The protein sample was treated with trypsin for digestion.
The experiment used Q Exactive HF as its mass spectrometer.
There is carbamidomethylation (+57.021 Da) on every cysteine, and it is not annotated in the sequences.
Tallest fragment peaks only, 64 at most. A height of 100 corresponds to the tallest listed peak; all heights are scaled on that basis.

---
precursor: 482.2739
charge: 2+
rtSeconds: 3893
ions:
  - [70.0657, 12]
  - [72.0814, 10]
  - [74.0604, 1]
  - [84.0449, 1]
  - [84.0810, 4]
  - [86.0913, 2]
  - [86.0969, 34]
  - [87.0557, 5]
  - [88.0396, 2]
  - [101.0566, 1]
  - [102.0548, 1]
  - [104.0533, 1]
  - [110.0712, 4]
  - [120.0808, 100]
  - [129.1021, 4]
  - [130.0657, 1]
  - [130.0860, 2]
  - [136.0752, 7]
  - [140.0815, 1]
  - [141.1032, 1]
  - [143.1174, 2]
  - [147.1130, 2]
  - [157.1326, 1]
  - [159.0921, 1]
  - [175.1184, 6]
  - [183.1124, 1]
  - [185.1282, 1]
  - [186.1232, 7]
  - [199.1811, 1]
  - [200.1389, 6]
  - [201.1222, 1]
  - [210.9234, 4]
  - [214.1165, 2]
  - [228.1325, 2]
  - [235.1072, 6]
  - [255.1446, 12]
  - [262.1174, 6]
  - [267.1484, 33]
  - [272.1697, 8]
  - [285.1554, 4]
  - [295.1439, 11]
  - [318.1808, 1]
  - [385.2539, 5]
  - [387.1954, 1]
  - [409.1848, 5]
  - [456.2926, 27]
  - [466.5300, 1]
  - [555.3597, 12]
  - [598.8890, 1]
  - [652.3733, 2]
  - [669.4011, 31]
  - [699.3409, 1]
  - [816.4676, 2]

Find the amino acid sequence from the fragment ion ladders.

Precursor m/z 482.2739 at 2+ works out to 962.533 Da neutral mass.

From the C-terminus, the y series, with water plus one proton (19.018) as its origin:
y1 175.1184: +156.1006 = R
y2 272.1697: +97.0513 = P
y3 385.2539: +113.0842 = L/I
y4 456.2926: +71.0387 = A
y5 555.3597: +99.0671 = V
y6 669.4011: +114.0414 = N
y7 816.4676: +147.0665 = F
From: last y ion; to: whole peptide (MH+); difference: 147.07 = F

b ladder, read from the N-terminal end, beginning with a proton (1.007):
b2 295.1439: +294.1366 = possibly F + F
b3 409.1848: +114.0409 = N

Calculated mass 962.534 Da; matched peptide FFNVALPR. The steps do not tell L from I, so the letters chosen there are not shown by the ladders.

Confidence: 99%
Annotation:
120.0808 immonium F
86.0969 immonium L/I
267.1484 a2
669.4011 y6
456.2926 y4
70.0657 immonium P
255.1446 y2-NH3
555.3597 y5
295.1439 b2
72.0814 immonium V
272.1697 y2
186.1232 int(NV-CO)
262.1174 int(FN)
175.1184 y1
385.2539 y3
409.1848 b3
87.0557 immonium N
285.1554 int(NVA)
652.3733 y6-NH3
816.4676 y7
214.1165 int(NV)
157.1326 int(AL-CO)
185.1282 int(AL)